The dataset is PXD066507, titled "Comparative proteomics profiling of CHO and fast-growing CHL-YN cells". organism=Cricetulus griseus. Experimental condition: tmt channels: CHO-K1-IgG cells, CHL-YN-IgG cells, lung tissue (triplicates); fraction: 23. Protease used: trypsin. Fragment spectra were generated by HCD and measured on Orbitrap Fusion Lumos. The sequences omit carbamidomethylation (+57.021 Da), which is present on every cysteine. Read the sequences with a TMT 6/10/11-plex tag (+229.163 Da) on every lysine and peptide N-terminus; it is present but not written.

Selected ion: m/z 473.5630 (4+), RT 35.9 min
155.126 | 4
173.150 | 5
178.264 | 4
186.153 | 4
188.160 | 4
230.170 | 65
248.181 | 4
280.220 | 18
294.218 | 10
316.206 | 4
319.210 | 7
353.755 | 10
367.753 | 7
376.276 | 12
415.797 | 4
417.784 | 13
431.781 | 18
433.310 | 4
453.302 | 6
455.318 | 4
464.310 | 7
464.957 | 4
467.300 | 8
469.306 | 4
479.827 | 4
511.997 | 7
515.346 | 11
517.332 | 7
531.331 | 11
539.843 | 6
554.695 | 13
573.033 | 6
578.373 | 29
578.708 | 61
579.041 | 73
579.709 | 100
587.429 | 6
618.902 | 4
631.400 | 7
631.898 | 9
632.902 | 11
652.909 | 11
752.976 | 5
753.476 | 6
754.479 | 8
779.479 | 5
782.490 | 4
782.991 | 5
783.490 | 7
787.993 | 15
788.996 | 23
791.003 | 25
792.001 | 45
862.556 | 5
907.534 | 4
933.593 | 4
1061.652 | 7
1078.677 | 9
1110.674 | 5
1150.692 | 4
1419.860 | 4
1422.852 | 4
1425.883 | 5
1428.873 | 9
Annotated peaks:
376.276 → y1
415.797 → y3²⁺
479.827 → y4²⁺
515.346 → y5²⁺
652.909 → y7²⁺
587.429 → b1
294.218 → b1²⁺
367.753 → b2²⁺
862.556 → b3
431.781 → b3²⁺
933.593 → b4
467.300 → b4²⁺
1061.652 → b5
531.331 → b5²⁺
455.318 → y2-H2O
469.306 → precursor-NH3⁴⁺
230.170 → tag ion
Peptide: KFQAQKPK
Est. probability: 90%
Chemical formula: C77[13C]16H155N17[15N]4O19
Precursor mass error: +0.1 ppm
Backbone bonds with an ion: 6 of 7
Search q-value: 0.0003
Neutral mass: 1890.223 Da